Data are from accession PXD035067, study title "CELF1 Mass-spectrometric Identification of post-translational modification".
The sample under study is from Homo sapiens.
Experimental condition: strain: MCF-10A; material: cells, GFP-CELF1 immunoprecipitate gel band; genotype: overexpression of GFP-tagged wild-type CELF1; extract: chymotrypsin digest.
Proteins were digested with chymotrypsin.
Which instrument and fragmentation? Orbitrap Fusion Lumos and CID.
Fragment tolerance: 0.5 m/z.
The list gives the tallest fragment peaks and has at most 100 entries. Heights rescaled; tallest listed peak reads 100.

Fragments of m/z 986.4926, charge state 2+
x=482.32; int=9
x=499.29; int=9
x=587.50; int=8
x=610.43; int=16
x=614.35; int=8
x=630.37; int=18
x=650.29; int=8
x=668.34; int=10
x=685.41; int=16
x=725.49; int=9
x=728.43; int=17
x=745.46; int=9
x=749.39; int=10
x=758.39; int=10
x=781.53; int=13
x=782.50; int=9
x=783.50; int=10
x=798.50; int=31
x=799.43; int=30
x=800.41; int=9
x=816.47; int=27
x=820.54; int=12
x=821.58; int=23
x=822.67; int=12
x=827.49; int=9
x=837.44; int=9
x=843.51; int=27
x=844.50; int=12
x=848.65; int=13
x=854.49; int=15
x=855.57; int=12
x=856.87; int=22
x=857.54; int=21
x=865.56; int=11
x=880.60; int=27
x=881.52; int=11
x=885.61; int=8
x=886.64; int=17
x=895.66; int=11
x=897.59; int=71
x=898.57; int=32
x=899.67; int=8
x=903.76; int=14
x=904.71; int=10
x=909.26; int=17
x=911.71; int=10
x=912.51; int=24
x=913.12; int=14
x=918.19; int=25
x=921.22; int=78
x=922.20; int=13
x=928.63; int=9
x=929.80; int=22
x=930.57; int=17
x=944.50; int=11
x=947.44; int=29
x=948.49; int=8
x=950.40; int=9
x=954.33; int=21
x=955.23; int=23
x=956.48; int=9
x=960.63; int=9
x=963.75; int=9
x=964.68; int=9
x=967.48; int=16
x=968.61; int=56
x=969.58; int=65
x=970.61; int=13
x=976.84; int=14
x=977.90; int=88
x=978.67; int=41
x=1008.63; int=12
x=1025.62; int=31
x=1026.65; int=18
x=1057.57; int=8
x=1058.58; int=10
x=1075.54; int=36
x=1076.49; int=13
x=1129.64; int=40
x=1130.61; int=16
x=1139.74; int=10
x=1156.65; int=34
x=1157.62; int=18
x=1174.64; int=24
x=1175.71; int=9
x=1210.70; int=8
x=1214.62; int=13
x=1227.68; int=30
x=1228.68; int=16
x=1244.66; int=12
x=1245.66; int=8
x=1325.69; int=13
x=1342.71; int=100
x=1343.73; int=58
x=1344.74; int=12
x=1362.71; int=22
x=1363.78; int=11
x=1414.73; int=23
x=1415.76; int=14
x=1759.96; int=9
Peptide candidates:
1) NKKENALVQMADGNQAQL (very strong, 99%)
Modifications: none | Share of listed intensity explained: 46% | Bonds covered: 10 of 17 | Protein: Polypyrimidine tract-binding protein 1 (PTBP1, P26599) | Residues: 398-415 | Species: Homo sapiens | Observed mass: 1970.971 Da | Residues the ladder does not order: N1-K2, K3-N5, G13-Q17
Peak assignments:
  630.37 y6
  745.46 y7
  816.47 y8
  947.44 y9
  1075.54 y10
  1174.64 y11
  865.56 y16++
  614.35 b5
  685.41 b6
  798.50 b7
  897.59 b8
  1025.62 b9
  1156.65 b10
  1227.68 b11
  1342.71 b12
  921.22 b17++
  1057.57 y10-H2O
  482.32 b4-H2O
  668.34 b6-NH3
  781.53 b7-NH3
  880.60 b8-NH3
  1008.63 b9-NH3
  1210.70 b11-NH3
  1325.69 b12-NH3
  977.90 precursor-H2O++
  782.50 b7-NH3 isotope
  881.52 b8-NH3 isotope
  898.57 b8 isotope
  948.49 y9 isotope
  1026.65 b9 isotope
  1076.49 y10 isotope
  1175.71 y11 isotope
  1228.68 b11 isotope
  1343.73 b12 isotope